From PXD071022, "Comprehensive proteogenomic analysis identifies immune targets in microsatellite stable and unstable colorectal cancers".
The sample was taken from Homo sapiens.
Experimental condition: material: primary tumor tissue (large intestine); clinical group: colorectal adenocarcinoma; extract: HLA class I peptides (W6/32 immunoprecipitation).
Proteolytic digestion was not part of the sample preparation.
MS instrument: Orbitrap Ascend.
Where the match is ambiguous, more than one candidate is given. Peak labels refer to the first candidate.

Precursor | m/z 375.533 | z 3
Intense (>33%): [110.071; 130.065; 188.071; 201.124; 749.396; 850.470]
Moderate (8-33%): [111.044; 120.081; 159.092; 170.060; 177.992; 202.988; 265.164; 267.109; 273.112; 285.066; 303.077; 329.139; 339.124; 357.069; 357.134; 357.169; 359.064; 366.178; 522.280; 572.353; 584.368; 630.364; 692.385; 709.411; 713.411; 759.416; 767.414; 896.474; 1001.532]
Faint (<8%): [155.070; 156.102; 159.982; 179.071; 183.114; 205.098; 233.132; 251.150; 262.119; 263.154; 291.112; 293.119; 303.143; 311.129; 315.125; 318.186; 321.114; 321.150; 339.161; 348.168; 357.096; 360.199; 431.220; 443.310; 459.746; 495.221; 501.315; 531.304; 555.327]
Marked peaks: 110.071 is H immonium | 159.092 is W immonium | 201.124 is a2 | 205.098 is y1 | 262.119 is y2 | 348.168 is b3-H2O | 366.178 is b3 | 495.221 is b4 | 522.280 is int(HEVR) | 531.304 is y4 | 759.416 is y6 | 896.474 is y7
Interpretation: DIHEVRIGW
Posterior probability: 0.99
Modifications: none
Elemental formula: C51H77N15O14
Organism: Homo sapiens
Precursor neutral mass: 1123.577 Da